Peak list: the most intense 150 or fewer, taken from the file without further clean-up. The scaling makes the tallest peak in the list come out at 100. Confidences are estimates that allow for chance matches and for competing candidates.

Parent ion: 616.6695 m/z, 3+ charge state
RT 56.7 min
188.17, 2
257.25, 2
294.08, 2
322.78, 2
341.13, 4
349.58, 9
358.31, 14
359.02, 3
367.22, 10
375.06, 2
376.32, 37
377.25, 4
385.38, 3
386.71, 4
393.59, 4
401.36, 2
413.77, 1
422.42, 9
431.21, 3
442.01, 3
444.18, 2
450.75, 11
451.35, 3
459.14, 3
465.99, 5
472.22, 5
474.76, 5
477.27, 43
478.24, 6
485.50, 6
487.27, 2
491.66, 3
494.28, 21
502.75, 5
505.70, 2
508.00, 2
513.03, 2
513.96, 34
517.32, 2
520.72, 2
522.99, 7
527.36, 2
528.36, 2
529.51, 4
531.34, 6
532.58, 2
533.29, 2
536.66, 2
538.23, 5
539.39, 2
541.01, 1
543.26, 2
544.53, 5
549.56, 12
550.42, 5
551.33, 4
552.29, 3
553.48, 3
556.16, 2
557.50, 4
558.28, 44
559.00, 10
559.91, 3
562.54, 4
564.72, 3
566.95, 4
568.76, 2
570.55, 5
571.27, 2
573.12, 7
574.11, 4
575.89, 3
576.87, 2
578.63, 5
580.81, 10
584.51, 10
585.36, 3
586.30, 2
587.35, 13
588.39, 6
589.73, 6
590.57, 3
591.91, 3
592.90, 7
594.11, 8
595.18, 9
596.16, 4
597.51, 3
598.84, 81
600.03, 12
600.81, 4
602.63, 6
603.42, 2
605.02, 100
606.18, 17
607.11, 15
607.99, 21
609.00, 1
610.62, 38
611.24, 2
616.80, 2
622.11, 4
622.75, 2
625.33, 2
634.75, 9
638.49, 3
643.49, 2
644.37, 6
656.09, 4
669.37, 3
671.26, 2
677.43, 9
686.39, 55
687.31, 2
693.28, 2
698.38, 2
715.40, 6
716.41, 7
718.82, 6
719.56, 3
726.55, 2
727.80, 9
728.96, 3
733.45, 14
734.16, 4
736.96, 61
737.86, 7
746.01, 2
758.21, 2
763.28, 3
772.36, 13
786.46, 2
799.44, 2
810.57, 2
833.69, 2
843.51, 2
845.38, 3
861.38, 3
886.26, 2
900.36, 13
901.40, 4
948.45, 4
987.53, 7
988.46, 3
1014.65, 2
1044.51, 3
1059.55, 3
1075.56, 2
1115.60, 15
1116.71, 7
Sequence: [TMT6plex]-QSQAQQSGAQQTK[TMT6plex], 99%
Chemical formula: C70[13C]8H132N22[15N]2O27
Calculated monoisotopic mass: 1846.9903 Da
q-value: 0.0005
From protein: Septin-11 (Septin11, B3GNI6)
Observed mass: 1846.987 Da
Specificity: one end was not made by the enzyme
Order not fixed by the main ion series: Q1-A4
Labelled peaks: 358.31 = b(1) or y(1)-H2O | 367.22 = y(4)++ | 376.32 = y(1) | 377.25 = y(1) isotope | 422.42 = y(6)-H2O++ | 450.75 = b(6)++ | 477.27 = y(2) | 478.24 = y(2) isotope | 494.28 = b(7)++ | 513.96 = b(8)-H2O++ | 549.56 = b(9)-H2O++ | 558.28 = b(9)++ | 587.35 = y(3)-H2O | 605.02 = y(3) | 606.18 = y(3) isotope | 610.62 = parent-H2O+++ | 644.37 = b(4) | 677.43 = b(11)-H2O++ | 686.39 = b(11)++ | 727.80 = b(12)-H2O++ | 733.45 = y(4) | 736.96 = b(12)++ | 772.36 = b(5) | 900.36 = b(6) | 901.40 = b(6) isotope | 948.45 = y(7) | 987.53 = b(7) | 988.46 = b(7) isotope | 1044.51 = b(8) | 1115.60 = b(9) | 1116.71 = b(9) isotope

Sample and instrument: The sample material stems from Rattus norvegicus. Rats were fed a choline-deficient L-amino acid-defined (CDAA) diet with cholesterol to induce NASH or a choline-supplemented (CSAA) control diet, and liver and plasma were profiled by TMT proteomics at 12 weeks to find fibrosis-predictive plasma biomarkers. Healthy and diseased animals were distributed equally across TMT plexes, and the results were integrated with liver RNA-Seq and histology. Experimental condition: strain: Han Wistar (RjHan:WI); time: 12 weeks on diet; diet: CDAA and CSAA animals mixed in one TMT plex. Digested with trypsin. The mass spectrometer used was Orbitrap Fusion Lumos, with CID as the fragmentation method. Fragment masses are of low resolution, good to about 0.5 m/z.